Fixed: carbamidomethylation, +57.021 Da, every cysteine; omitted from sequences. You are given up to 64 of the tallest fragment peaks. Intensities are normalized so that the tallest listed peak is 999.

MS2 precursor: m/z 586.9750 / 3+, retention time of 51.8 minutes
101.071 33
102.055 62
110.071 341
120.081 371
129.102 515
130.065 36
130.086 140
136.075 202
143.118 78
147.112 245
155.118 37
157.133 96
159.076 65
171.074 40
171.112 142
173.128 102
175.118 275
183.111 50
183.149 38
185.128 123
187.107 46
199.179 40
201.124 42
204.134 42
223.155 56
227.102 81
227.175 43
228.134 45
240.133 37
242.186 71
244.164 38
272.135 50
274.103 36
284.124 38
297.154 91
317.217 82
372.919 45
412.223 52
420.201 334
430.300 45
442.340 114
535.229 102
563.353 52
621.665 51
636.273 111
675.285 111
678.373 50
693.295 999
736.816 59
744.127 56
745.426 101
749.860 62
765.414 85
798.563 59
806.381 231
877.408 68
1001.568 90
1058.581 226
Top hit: EPLKIDSVALGTDMNR (almost certain, 99%)
Mods: none
Molecular formula: C74H127N21O26S
Calculated mass: 1757.8982 Da
Precursor mass error: +2.8 ppm
Bonds covered: 7 of 15
Protein match: Uncharacterized protein (HMPREF9195_01374, A0AA87TEP2)
Location: 295-310
Neutral mass: 1757.903 Da
Peak identities: 102.055 a(1); 175.118 y(1); 227.102 b(2); 272.135 y(2)-NH3; 274.103 int(GTD); 420.201 y(3); 535.229 y(4); 563.353 b(5)-H2O; 636.273 y(5); 675.285 y(6)-H2O; 693.295 y(6); 765.414 b(7)-H2O; 806.381 y(7)
Further peaks fit a co-eluting peptide: IGGSLNAELGLK/2 at m/z 586.34, with 147.112 y(1); 171.112 b(2); 228.134 b(3); 317.217 y(3); 430.300 y(4); 1058.581 y(11)

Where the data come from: Digestion of the proteins employed trypsin. The mass spectrometer was Q Exactive.